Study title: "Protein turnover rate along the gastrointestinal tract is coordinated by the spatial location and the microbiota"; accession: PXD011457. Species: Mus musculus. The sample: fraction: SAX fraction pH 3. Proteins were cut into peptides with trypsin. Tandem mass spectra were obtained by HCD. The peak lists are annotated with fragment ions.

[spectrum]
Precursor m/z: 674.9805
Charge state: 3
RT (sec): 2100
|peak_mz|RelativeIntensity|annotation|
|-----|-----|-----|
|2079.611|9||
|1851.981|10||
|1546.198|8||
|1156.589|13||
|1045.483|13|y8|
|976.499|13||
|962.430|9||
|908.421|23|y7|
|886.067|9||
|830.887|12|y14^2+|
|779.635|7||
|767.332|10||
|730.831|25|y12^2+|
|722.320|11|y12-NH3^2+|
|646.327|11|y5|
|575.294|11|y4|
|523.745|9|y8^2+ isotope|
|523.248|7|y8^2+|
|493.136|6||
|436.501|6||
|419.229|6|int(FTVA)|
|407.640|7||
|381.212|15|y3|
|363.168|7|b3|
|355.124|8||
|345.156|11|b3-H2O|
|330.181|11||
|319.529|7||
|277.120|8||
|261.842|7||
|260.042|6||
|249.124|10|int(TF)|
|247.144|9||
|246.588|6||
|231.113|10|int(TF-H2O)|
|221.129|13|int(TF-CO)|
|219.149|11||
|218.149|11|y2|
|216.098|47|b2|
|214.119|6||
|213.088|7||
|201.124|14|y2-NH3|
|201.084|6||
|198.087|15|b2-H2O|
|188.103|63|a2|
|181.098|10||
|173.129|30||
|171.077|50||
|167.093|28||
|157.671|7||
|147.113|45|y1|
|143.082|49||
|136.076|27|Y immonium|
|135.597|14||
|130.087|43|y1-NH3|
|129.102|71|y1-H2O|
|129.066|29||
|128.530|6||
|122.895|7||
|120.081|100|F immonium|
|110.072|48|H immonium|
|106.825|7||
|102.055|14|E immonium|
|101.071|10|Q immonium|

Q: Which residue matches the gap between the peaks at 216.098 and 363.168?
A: Difference 147.070, in line with phenylalanine (F) (residue mass 147.068).

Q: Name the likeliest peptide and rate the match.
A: NTFTVAQSEHFDAH(+57.02)YAK (probable)

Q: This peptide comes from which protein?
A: Sulfotransferase 1A1 (Sult1a1, P52840), residues 262 to 278 (other genes whose proteins hold it: 1).

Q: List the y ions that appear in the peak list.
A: y1, y2, y3, y4, y5, y7, y8, y12 and y14.

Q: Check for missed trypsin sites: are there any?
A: Count: 0.